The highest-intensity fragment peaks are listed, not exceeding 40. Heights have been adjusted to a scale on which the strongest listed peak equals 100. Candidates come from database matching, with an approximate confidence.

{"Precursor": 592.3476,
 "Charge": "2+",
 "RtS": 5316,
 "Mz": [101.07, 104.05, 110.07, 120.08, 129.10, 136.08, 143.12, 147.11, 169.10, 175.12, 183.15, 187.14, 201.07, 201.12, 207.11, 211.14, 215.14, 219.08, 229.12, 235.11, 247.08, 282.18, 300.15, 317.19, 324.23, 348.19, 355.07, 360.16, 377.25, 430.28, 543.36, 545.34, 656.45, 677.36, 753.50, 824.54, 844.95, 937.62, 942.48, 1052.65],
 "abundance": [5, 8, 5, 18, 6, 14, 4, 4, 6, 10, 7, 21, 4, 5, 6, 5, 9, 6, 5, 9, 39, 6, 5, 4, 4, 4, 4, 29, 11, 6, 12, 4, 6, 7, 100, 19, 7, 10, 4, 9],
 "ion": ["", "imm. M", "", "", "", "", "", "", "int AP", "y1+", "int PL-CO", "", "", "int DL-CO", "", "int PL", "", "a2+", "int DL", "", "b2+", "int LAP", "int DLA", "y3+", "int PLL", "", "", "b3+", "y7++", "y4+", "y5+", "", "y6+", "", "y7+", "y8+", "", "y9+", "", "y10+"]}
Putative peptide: MDLAPLLLAAR
Match confidence: 0.99
Next best: none
Calculated monoisotopic mass: 1182.6795 Da | Backbone bonds with an ion: 9 of 10 | Protein match: UPF0598 protein C8orf82 (C8orf82, Q6P1X6) | Position in protein: 204-214 | Taxon: Homo sapiens

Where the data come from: Derived from Homo sapiens. The data were collected using HCD fragmentation.